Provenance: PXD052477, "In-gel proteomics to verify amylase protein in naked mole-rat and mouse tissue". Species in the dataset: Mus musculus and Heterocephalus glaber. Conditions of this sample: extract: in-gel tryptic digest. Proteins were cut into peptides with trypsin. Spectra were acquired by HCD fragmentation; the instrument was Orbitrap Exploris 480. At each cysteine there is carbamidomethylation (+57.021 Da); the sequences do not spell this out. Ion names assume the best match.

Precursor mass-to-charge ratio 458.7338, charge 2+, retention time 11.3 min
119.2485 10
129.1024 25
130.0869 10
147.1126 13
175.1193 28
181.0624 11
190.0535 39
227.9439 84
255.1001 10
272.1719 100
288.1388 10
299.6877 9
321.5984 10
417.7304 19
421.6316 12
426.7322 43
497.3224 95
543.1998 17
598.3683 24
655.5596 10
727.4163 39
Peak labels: y1 (175.1193); y2 (272.1719); y4 (497.3224); y5 (598.3683); y5²⁺ (299.6877); y6 (727.4163); b1 (190.0535); b2-CH4SO (255.1001); p-CH4SO²⁺ (426.7322)
Proposed peptide: [Acetyl]-M[Oxidation]ETPKPR
Estimated probability: 99%
PTMs: acetylation on the N-terminus and oxidation on M1 | Molecular formula: C38H65N11O13S | Precursor error: +5.1 ppm | Explained intensity: 63% | Backbone bonds with an ion: 5 of 6 | Protein match: Interferon regulatory factor 3 (Irf3, P70671) | Organism: Mus musculus | Stretches of unproven order: P4-K5